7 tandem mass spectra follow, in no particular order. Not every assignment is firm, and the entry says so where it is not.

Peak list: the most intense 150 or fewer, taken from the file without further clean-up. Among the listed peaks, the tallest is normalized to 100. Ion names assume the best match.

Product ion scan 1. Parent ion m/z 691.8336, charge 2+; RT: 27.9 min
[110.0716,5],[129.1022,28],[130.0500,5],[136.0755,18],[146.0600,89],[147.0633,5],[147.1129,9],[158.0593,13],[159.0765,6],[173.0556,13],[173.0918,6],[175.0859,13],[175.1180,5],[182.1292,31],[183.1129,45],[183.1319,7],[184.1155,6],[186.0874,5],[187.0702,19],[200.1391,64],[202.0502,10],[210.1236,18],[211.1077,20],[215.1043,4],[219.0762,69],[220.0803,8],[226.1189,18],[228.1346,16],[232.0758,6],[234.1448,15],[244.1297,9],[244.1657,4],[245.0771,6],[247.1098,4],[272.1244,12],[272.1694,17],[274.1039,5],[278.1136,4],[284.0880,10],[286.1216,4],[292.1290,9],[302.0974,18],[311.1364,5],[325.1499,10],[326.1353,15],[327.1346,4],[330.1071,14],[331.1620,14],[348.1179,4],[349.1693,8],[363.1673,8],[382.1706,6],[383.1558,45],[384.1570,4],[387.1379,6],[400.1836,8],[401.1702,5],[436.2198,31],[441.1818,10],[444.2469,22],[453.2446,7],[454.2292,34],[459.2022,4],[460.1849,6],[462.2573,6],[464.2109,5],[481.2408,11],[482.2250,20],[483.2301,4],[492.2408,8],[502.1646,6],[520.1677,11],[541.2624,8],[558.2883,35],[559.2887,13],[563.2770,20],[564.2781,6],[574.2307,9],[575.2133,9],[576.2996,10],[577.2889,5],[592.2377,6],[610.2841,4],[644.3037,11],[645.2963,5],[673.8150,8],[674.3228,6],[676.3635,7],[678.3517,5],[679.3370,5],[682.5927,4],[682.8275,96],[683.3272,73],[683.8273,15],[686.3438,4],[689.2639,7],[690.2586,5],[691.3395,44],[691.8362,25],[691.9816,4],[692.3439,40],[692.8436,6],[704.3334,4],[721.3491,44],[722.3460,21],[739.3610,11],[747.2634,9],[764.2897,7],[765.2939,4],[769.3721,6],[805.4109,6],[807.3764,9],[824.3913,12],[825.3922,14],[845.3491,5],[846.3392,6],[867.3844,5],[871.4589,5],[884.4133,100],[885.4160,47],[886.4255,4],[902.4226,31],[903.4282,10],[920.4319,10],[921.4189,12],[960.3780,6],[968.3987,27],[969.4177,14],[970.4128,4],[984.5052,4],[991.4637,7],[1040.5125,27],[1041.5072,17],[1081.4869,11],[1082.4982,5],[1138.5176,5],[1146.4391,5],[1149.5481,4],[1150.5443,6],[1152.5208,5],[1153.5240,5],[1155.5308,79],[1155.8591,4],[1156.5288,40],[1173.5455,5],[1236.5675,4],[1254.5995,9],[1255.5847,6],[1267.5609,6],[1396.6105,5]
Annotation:
mz,ion
147.1129,y1
234.1448,y2
331.1620,y3
444.2469,y4
558.2883,y5
721.3491,y6
884.4133,y7
492.2408,y8²⁺
1040.5125,y9
1155.5308,y10
1254.5995,y11
228.1346,b2
400.1836,b4
1236.5675,b11
129.1022,y1-H2O
541.2624,y5-NH3
704.3334,y6-NH3
867.3844,y7-NH3
1138.5176,y10-NH3
210.1236,b2-H2O
211.1077,b2-NH3
325.1499,b3-H2O
326.1353,b3-NH3
382.1706,b4-H2O
383.1558,b4-NH3
481.2408,b5-H2O
482.2250,b5-NH3
644.3037,b6-H2O
645.2963,b6-NH3
807.3764,b7-H2O
921.4189,b8-H2O
200.1391,a2
682.8275,parent-H2O²⁺
691.8362,parent²⁺
173.0556,int. DG
215.1043,int. VD
272.1244,int. VDG
278.1136,int. YN
327.1346,int. YY
136.0755,imm(Y)
384.1570,b4-NH3 iso1
483.2301,b5-NH3 iso1
559.2887,y5 iso1
683.3272,parent-H2O²⁺ iso1
683.8273,parent-H2O²⁺ iso2
692.3439,parent²⁺ iso1
692.8436,parent²⁺ iso2
722.3460,y6 iso1
885.4160,y7 iso1
886.4255,y7 iso2
1041.5072,y9 iso1
1156.5288,y10 iso1
Leading candidate: QVDGVYYNLD[Dehydrated]SK (strong, 85%)

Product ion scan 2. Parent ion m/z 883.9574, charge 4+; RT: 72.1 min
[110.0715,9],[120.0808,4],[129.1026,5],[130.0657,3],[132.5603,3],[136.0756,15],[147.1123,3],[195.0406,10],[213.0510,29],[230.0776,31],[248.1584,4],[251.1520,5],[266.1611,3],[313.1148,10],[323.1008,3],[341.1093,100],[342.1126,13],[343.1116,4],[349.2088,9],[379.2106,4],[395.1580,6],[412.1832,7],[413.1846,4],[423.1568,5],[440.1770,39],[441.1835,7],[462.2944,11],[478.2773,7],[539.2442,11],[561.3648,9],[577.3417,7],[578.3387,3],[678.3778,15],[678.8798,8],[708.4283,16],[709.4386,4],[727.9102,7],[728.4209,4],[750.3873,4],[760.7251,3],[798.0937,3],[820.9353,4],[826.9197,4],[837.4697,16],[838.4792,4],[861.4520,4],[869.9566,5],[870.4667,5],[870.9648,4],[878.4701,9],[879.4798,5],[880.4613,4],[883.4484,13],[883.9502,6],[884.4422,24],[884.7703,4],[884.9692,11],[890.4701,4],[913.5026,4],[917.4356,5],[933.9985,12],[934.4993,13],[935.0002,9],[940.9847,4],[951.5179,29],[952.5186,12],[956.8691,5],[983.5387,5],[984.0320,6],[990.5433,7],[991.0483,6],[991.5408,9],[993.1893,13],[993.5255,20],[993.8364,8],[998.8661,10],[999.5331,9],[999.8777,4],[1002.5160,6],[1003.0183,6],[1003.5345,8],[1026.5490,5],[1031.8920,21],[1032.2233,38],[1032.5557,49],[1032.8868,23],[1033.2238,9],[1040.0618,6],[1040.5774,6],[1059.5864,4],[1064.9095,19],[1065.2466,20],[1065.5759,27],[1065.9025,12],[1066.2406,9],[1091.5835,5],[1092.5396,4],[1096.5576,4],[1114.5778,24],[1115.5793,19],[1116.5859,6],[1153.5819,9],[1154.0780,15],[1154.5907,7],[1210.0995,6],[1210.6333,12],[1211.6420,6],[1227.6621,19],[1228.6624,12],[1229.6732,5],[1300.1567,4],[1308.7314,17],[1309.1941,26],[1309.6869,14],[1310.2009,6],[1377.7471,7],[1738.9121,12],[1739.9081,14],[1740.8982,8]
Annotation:
mz,ion
147.1123,y1
248.1584,y2
349.2088,y3
462.2944,y4
561.3648,y5
708.4283,y6
837.4697,y7
951.5179,y8
1114.5778,y9
1227.6621,y10
1738.9121,y14
869.9566,y14²⁺
933.9985,y15²⁺
1002.5160,y16²⁺
998.8661,y25³⁺
1031.8920,y26³⁺
1064.9095,y27³⁺
230.0776,b2
341.1093,b3
440.1770,b4
539.2442,b5
917.4356,b8
1153.5819,b20²⁺
861.4520,b22³⁺
129.1026,y1-H2O
1096.5576,y9-H2O
1210.6333,y10-NH3
1308.7314,y11-H2O
1300.1567,y22-NH3²⁺
213.0510,b2-NH3
323.1008,b3-H2O
423.1568,b4-NH3
313.1148,a3
412.1832,a4
251.1520,int. LH
266.1611,int. HK
379.2106,int. QLH
413.1846,int. PEW
478.2773,int. VQLH
110.0715,imm(H)
120.0808,imm(F)
136.0756,imm(Y)
342.1126,b3 iso1
441.1835,b4 iso1
838.4792,y7 iso1
934.4993,y15²⁺ iso1
935.0002,y15²⁺ iso2
952.5186,y8 iso1
1003.0183,y16²⁺ iso1
1032.2233,y26³⁺ iso1
1032.5557,y26³⁺ iso2
1032.8868,y26³⁺ iso3
1065.2466,y27³⁺ iso1
1065.5759,y27³⁺ iso2
1065.9025,y27³⁺ iso3
1115.5793,y9 iso1
1116.5859,y9 iso2
1154.0780,b20²⁺ iso1
1211.6420,y10-NH3 iso1
1228.6624,y10 iso1
1229.6732,y10 iso2
1739.9081,y14 iso1
1740.8982,y14 iso2
Leading candidate: DNQ[Ammonia-loss]VVQLHPSTVLDHKPEWVLYNEFVLTTK (weak, 40%) or DN[Ammonia-loss]QVVQLHPSTVLDHKPEWVLYNEFVLTTK (very weak, 30%)
Same sequence; the site is what is uncertain.

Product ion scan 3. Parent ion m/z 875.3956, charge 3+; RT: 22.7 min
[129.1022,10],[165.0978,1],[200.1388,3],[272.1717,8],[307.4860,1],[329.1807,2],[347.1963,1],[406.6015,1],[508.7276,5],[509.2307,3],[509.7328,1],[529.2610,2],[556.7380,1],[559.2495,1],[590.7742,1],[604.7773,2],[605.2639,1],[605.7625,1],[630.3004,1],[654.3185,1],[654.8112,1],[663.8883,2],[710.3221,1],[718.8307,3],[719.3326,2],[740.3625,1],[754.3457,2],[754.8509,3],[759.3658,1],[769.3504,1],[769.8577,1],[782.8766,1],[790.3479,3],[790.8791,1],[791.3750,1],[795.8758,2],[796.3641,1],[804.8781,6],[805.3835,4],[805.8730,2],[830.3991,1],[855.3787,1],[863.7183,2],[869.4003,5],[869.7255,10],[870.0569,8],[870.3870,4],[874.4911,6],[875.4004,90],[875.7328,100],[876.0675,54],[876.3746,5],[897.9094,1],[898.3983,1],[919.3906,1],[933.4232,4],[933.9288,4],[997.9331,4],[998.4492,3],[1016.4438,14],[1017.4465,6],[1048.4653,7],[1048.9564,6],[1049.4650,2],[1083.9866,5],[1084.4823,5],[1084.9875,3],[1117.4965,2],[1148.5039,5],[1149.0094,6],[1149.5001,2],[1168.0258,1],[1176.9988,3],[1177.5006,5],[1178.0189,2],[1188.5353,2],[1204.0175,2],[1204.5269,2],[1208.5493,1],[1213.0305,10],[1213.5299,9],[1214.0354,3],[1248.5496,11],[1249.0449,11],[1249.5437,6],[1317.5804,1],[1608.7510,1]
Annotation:
mz,ion
272.1717,y2
790.3479,y7
919.3906,y8
1016.4438,y9
508.7276,y9²⁺
1117.4965,y10
559.2495,y10²⁺
1188.5353,y11
1317.5804,y12
897.9094,y16²⁺
933.4232,y17²⁺
997.9331,y18²⁺
1048.4653,y19²⁺
1083.9866,y20²⁺
1148.5039,y21²⁺
1213.0305,y22²⁺
1248.5496,y23²⁺
200.1388,b2
329.1807,b3
165.0978,b3²⁺
529.2610,b5
630.3004,b6
759.3658,b7
830.3991,b8
1208.5493,b11
604.7773,b11²⁺
654.3185,b12²⁺
718.8307,b13²⁺
754.3457,b14²⁺
1608.7510,b15
804.8781,b15²⁺
1176.9988,b22²⁺
998.4492,y9-H2O
1204.0175,y22-H2O²⁺
710.3221,b13-NH3²⁺
795.8758,b15-H2O²⁺
796.3641,b15-NH3²⁺
1168.0258,b22-H2O²⁺
869.4003,parent-H2O³⁺
869.7255,parent-NH3³⁺
875.4004,parent³⁺
509.2307,y9²⁺ iso1
509.7328,y9²⁺ iso2
719.3326,b13²⁺ iso1
754.8509,b14²⁺ iso1
805.3835,b15²⁺ iso1
870.0569,parent-NH3³⁺ iso1
870.3870,parent-NH3³⁺ iso2
875.7328,parent³⁺ iso1
876.0675,parent³⁺ iso2
933.9288,y17²⁺ iso1
1017.4465,y9 iso1
1084.4823,y20²⁺ iso1
1084.9875,y20²⁺ iso2
1149.0094,y21²⁺ iso1
1177.5006,b22²⁺ iso1
1204.5269,y22-H2O²⁺ iso1
1213.5299,y22²⁺ iso1
1214.0354,y22²⁺ iso2
1249.0449,y23²⁺ iso1
1249.5437,y23²⁺ iso2
Leading candidate: KAEEATEAQEVVEATPEGAC[Carbamidomethyl]TEPR, carrying a sodium ion in place of a proton (+21.982 Da) at an undetermined site (strong, 90%)

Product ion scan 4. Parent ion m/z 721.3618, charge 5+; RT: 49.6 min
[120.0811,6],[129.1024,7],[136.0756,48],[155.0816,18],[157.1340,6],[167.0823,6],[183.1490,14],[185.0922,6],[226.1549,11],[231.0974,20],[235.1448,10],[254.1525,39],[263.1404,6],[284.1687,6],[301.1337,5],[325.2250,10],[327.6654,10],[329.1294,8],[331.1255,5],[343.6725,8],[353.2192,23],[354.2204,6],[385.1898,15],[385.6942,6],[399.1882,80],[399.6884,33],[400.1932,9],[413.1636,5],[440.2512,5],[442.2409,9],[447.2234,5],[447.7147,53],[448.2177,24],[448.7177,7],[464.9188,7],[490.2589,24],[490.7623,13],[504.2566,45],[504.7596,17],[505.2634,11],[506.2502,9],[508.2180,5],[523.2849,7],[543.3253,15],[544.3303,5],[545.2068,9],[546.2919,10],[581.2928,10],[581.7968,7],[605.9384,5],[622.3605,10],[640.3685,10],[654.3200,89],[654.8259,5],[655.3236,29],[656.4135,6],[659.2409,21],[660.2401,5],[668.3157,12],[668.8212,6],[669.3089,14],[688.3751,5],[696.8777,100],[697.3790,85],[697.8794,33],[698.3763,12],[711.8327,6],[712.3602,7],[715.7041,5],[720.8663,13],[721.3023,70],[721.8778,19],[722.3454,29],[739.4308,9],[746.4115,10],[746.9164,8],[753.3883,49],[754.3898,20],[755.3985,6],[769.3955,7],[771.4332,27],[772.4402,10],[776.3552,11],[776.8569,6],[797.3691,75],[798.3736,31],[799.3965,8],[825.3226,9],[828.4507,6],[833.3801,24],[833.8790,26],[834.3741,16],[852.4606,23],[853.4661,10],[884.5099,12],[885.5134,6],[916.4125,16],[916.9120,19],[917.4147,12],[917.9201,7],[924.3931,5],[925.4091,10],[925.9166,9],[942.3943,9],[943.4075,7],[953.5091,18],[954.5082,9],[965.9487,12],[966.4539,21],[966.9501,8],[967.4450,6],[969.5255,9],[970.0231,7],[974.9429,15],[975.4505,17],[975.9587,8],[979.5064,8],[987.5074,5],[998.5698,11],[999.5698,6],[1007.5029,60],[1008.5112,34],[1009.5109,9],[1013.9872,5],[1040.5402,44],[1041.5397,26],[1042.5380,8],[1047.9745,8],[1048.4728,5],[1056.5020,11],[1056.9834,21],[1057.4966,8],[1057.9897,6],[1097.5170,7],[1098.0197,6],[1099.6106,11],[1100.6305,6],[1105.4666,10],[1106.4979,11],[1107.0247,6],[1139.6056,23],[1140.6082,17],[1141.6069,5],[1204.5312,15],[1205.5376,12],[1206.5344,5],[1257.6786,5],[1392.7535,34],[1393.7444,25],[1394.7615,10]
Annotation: none made
Leading candidate: no confident match

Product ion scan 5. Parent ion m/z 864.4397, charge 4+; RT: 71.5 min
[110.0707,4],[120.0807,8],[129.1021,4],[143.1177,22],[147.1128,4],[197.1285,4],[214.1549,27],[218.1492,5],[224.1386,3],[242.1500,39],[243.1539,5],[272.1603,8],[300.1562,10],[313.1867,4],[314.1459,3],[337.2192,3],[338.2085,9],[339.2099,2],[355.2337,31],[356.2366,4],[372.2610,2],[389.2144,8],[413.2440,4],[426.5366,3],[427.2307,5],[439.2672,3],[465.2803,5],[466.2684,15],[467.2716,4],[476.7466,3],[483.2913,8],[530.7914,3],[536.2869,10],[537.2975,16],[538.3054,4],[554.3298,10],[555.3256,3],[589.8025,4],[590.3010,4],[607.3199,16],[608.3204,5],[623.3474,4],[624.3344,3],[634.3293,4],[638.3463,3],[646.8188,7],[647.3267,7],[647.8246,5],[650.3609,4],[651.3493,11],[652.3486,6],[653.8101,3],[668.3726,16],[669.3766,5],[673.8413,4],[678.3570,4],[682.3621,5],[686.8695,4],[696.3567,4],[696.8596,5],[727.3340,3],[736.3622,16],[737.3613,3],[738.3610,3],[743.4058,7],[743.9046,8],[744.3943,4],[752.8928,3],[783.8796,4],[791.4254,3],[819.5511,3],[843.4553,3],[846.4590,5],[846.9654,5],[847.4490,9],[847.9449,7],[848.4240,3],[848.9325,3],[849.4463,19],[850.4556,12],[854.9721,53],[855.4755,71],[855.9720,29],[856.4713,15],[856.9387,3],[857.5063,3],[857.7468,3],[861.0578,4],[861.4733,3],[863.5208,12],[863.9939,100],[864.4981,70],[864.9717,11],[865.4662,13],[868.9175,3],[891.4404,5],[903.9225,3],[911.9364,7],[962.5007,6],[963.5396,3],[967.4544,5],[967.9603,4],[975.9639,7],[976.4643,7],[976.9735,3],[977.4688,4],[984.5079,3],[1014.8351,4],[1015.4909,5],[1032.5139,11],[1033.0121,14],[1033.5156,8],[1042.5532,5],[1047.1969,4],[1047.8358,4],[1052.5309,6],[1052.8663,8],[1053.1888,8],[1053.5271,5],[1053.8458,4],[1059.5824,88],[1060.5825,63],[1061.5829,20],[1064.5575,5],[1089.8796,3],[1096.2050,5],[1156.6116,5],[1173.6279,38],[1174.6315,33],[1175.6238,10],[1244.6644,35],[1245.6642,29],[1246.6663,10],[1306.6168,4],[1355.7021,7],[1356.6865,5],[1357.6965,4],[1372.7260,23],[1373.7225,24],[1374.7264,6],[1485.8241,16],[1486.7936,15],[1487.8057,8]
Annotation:
mz,ion
891.4404,y7
1306.6168,y11
653.8101,y11²⁺
727.3340,y12²⁺
783.8796,y13²⁺
911.9364,y15²⁺
975.9639,y16²⁺
1032.5139,y17²⁺
1356.6865,y23²⁺
1014.8351,y26³⁺
1052.5309,y27³⁺
300.1562,b2
413.2440,b3
1064.5575,b9
589.8025,b10²⁺
646.8188,b11²⁺
696.3567,b12²⁺
752.8928,b13²⁺
967.4544,y16-NH3²⁺
1373.7225,b12-H2O
1486.7936,b13-H2O
743.9046,b13-H2O²⁺
744.3943,b13-NH3²⁺
1173.6279,b20-H2O²⁺
143.1177,a1
272.1603,a2
110.0707,imm(H)
120.0807,imm(F)
590.3010,b10²⁺ iso1
696.8596,b12²⁺ iso1
967.9603,y16-NH3²⁺ iso1
976.4643,y16²⁺ iso1
976.9735,y16²⁺ iso2
977.4688,y16²⁺ iso3
1033.0121,y17²⁺ iso1
1033.5156,y17²⁺ iso2
1052.8663,y27³⁺ iso1
1374.7264,b12-H2O iso1
1487.8057,b13-H2O iso1
Leading candidate: [Carbamidomethyl]-LELC[Carbamidomethyl]AVHALNNVLQQQLFSQEAADEIC[Carbamidomethyl]KR (very weak, 20%) or LE[Carbamidomethyl]LC[Carbamidomethyl]AVHALNNVLQQQLFSQEAADEIC[Carbamidomethyl]KR (very weak, 15%)
Same sequence; the site is what is uncertain.

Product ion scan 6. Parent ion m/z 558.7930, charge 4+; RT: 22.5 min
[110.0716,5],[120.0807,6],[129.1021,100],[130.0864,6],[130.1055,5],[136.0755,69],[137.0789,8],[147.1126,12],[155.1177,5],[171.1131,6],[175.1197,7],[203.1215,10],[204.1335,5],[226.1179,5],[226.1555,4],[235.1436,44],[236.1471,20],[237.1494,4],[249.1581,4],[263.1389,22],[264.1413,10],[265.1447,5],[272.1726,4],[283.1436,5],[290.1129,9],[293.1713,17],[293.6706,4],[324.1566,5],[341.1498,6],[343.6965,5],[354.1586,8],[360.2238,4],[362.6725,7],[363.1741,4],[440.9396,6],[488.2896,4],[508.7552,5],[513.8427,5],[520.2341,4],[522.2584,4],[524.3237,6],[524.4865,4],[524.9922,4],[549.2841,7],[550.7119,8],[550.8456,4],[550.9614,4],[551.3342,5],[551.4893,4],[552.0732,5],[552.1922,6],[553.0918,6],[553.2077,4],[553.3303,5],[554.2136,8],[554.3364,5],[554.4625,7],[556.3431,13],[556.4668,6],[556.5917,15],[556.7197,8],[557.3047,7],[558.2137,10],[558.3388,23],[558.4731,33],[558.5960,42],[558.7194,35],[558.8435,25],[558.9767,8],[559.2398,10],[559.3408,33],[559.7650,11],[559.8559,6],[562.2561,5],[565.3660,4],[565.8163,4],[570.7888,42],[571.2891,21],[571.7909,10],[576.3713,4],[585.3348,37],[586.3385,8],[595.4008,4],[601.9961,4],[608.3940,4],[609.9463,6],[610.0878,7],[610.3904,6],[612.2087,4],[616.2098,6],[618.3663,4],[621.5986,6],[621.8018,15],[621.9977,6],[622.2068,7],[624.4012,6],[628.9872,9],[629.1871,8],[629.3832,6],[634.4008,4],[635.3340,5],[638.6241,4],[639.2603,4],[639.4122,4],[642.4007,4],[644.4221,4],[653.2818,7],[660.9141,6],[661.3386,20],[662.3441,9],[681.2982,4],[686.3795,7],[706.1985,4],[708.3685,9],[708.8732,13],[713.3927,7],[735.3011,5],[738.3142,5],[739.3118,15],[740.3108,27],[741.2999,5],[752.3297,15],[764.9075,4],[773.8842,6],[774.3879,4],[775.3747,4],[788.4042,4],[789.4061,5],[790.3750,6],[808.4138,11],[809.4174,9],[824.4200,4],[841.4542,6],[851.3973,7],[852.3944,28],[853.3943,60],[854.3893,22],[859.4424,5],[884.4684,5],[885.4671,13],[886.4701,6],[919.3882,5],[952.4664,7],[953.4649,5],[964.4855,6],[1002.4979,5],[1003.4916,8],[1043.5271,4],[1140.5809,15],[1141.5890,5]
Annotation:
mz,ion
147.1126,y1
360.2238,y4
488.2896,y5
585.3348,y6
293.1713,y6²⁺
686.3795,y7
343.6965,y7²⁺
1043.5271,y10
522.2584,y10²⁺
1140.5809,y11
570.7888,y11²⁺
681.2982,b6
341.1498,b6²⁺
752.3297,b7
964.4855,b9
708.3685,b13²⁺
773.8842,b14²⁺
824.4200,b15²⁺
129.1021,y1-H2O
130.0864,y1-NH3
735.3011,b7-NH3
635.3340,b12-NH3²⁺
110.0716,imm(H)
130.1055,y1-H2O iso1
293.6706,y6²⁺ iso1
571.2891,y11²⁺ iso1
571.7909,y11²⁺ iso2
586.3385,y6 iso1
708.8732,b13²⁺ iso1
774.3879,b14²⁺ iso1
1141.5890,y11 iso1
Leading candidate: IN[Deamidated]HSNNAIVKPPEMTPQAAAK (weak, 40%) or INHSN[Deamidated]NAIVKPPEMTPQAAAK (very weak, 35%) or INHSNN[Deamidated]AIVKPPEMTPQAAAK (very weak, 25%)
Same sequence; the site is what is uncertain.

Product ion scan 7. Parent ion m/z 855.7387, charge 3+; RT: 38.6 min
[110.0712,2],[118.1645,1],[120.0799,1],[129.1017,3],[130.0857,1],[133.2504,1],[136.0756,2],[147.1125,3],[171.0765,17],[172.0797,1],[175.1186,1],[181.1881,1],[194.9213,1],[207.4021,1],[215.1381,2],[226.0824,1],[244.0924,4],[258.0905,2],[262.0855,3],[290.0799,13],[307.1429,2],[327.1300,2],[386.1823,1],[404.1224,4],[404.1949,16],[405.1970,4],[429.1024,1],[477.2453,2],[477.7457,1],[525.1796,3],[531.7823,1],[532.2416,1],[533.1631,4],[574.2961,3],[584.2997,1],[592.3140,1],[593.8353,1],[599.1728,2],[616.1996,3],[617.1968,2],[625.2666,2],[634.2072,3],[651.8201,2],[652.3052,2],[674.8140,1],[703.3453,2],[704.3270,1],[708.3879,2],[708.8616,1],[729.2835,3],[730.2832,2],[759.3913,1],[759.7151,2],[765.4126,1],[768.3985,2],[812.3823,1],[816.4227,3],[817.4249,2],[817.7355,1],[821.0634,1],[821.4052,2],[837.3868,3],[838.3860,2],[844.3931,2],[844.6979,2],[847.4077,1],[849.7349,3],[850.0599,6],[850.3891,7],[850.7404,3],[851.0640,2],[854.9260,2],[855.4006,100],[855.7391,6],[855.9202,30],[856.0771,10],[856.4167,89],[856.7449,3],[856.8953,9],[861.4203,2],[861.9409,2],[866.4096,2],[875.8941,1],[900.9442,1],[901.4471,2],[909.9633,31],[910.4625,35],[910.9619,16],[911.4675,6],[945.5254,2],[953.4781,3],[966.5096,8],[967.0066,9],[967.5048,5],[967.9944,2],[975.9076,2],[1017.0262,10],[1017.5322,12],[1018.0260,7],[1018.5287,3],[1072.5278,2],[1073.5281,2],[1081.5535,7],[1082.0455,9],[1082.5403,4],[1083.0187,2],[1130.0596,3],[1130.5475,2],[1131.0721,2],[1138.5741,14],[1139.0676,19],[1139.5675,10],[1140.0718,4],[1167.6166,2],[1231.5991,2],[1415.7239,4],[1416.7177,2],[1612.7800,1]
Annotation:
mz,ion
147.1125,y1
307.1429,y2
404.1949,y3
574.2961,y5
703.3453,y6
816.4227,y7
953.4781,y8
477.2453,y8²⁺
1167.6166,y10
768.3985,y13²⁺
861.4203,y15²⁺
909.9633,y16²⁺
966.5096,y17²⁺
1017.0262,y18²⁺
1081.5535,y19²⁺
1138.5741,y20²⁺
290.0799,b2
404.1224,b3
533.1631,b4
634.2072,b5
1130.0596,b20²⁺
129.1017,y1-H2O
130.0857,y1-NH3
386.1823,y3-H2O
759.3913,y13-H2O²⁺
900.9442,y16-H2O²⁺
901.4471,y16-NH3²⁺
616.1996,b5-H2O
729.2835,b6-H2O
1072.5278,b19-H2O²⁺
262.0855,a2
849.7349,parent-H2O³⁺
850.0599,parent-NH3³⁺
855.7391,parent³⁺
215.1381,int. TL
226.0824,int. NE-H2O
244.0924,int. NE
258.0905,int. PC[Carbamidomethyl]
652.3052,int. PGERPD
110.0712,imm(H)
405.1970,y3 iso1
477.7457,y8²⁺ iso1
730.2832,b6-H2O iso1
817.4249,y7 iso1
850.3891,parent-NH3³⁺ iso1
856.0771,parent³⁺ iso1
910.4625,y16²⁺ iso1
910.9619,y16²⁺ iso2
911.4675,y16²⁺ iso3
967.0066,y17²⁺ iso1
967.5048,y17²⁺ iso2
1017.5322,y18²⁺ iso1
1018.0260,y18²⁺ iso2
1018.5287,y18²⁺ iso3
1082.0455,y19²⁺ iso1
1082.5403,y19²⁺ iso2
1139.0676,y20²⁺ iso1
1139.5675,y20²⁺ iso2
1140.0718,y20²⁺ iso3
Leading candidate: [Carbamyl]-DMNETLPGERPDTIHLEGLPC[Carbamidomethyl]K (moderate, 80%)

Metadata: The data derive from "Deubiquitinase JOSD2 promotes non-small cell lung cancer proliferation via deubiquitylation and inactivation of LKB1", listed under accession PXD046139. The sample is from Homo sapiens. Digestion enzyme: trypsin. The fragmentation method was HCD, and the measurements were made on Q Exactive Plus.